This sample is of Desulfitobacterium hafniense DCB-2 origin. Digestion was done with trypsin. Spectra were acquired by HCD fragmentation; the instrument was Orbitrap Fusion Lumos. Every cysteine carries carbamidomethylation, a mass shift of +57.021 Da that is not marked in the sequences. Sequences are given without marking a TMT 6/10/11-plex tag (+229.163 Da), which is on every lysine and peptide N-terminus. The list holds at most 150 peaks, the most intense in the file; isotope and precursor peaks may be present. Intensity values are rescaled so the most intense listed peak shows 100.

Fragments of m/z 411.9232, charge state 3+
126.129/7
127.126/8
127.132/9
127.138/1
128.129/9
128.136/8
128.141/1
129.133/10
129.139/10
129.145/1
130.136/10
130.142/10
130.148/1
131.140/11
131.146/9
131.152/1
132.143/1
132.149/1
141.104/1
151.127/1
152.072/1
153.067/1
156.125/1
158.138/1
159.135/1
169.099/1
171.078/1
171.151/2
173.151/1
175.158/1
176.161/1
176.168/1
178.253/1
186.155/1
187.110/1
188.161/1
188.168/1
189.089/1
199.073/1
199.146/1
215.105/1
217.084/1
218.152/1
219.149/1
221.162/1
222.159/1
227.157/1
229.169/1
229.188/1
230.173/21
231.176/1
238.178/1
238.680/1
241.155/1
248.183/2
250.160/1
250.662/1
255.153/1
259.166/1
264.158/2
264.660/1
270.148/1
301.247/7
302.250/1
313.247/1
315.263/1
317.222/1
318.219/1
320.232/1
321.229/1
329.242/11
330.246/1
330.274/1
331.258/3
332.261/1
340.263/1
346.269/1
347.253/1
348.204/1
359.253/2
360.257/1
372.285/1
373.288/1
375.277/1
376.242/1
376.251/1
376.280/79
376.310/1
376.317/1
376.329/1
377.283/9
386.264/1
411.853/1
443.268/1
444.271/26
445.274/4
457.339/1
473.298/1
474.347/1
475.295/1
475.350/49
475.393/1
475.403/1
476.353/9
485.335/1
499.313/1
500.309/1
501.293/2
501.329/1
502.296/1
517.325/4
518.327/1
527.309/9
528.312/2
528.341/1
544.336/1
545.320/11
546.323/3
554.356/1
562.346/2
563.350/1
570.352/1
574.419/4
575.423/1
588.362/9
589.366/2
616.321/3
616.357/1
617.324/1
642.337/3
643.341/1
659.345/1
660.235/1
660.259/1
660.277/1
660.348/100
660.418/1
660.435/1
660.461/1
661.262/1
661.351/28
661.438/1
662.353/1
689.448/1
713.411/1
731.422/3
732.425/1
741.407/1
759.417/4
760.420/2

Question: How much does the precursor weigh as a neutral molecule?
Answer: M = (m/z − 1.00728) × 3 = 1232.748 Da.

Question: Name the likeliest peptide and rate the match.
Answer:
#1 VDTDVVK [99%]

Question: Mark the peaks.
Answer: 660.348 (b(4)) | 376.280 (y(1)) | 475.350 (y(2)) | 444.271 (b(2)) | 230.173 (tag ion) | 545.320 (b(3)) | 329.242 (b(1)) | 131.140 (reporter) | 130.136 (reporter) | 129.139 (reporter) | 130.142 (reporter) | 129.133 (reporter) | 476.353 (y(2) M+1) | 131.146 (reporter) | 128.129 (reporter) | 127.132 (reporter) | 527.309 (b(3)-H2O) | 128.136 (reporter) | 127.126 (reporter) | 126.129 (reporter) | 301.247 (a(1)) | 759.417 (b(5)) | 445.274 (b(2) M+1) | 517.325 (a(3)) | 574.419 (y(3)) | 642.337 (b(4)-H2O) | 731.422 (a(5)) | 546.323 (b(3) M+1) | 171.151 (int(VV-CO)) | 359.253 (y(1)-NH3) | 528.312 (b(3)-H2O M+1) | 760.420 (b(5) M+1) | 187.110 (int(DV-CO)) | 231.176 (tag ion M+1) | 330.246 (b(1) M+1) | 732.425 (a(5) M+1) | 575.423 (y(3) M+1) | 199.073 (int(DT-H2O)) | 518.327 (a(3) M+1) | 643.341 (b(4)-H2O M+1) | 302.250 (a(1) M+1) | 238.178 (y(2)²⁺) | 741.407 (b(5)-H2O) | 217.084 (int(DT)) | 689.448 (y(4)) | 457.339 (y(2)-H2O) | 199.146 (int(VV)) | 132.143 (reporter M+1) | 360.257 (y(1)-NH3 M+1) | 132.149 (reporter M+1) | 189.089 (int(DT-CO)) | 129.145 (reporter) | 215.105 (int(DV)) | 130.148 (reporter) | 131.152 (reporter) | 128.141 (reporter) | 127.138 (reporter) | 238.680 (y(2)²⁺ M+1)